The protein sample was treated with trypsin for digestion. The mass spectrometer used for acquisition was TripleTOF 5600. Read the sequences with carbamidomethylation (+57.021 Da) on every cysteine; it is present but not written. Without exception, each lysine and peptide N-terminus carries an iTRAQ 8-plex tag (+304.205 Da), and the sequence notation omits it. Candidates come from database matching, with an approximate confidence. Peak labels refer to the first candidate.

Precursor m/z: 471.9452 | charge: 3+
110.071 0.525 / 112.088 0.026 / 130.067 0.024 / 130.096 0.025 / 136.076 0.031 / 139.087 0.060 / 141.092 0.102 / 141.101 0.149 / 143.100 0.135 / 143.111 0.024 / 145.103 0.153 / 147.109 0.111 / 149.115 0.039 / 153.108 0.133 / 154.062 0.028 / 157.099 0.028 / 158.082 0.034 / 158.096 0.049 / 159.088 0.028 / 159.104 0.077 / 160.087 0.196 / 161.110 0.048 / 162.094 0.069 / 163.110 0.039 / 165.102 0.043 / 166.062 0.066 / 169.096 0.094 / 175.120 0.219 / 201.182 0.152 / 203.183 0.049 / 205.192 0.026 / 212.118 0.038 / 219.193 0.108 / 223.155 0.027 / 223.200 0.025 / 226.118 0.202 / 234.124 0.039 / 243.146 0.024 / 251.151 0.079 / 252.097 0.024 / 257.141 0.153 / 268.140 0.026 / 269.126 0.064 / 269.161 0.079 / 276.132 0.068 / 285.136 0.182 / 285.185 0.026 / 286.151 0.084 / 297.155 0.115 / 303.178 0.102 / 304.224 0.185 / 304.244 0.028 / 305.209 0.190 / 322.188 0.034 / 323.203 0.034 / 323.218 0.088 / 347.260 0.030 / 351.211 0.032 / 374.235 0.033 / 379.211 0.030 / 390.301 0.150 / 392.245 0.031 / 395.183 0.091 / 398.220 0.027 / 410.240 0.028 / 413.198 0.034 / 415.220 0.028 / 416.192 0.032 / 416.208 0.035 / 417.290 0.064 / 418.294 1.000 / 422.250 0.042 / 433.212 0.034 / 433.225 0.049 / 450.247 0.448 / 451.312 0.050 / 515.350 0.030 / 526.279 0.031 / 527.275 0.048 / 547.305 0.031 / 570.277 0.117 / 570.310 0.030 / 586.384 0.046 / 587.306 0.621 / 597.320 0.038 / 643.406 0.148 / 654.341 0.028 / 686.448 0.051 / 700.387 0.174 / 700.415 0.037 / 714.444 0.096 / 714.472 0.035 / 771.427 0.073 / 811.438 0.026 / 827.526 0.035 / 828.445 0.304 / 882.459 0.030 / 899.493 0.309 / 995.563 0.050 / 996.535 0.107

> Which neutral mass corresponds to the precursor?
(m/z − 1.00728) × 3 = 1412.814 Da.

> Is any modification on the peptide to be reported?
No modification to report.

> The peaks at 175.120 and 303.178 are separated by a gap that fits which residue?
The spacing comes out at 128.058. That corresponds to glutamine (Q), residue mass 128.059.

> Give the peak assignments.
y1 +R	175.120
y2 +Q	303.178
y3 +F	450.247
y4 +H	587.306
y5 +I	700.387
y6 +A	771.427
y7 +G	828.445
y8 +A	899.493
y9 +P	996.535
b1 +L	418.294
b2 +P	515.350
b3 +A	586.384
b4 +G	643.406
b5 +A	714.444
b6 +I	827.526
y2-17	286.151
y3-17	433.225
y4-17	570.277
y8-17	882.459
a1	390.301
a5	686.448
int PA-28	141.101
int PA	169.096
int IH-28	223.155
int PAG	226.118
int IH	251.151
int HF-28	257.141
int FQ	276.132
int HF	285.136
int PAGA	297.155
int AIH	322.188
int GAIH	379.211
int IHF	398.220
int PAGAI	410.240
int IHFQ	526.279
imm(H)	110.071
imm(R-17)	112.088

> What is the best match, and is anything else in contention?
1. LPAGAIHFQR [99%]

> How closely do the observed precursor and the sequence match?
By calculation the m/z is 471.9471, which means an error of -4.1 ppm.

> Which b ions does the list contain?
b1, b2, b3, b4, b5 and b6.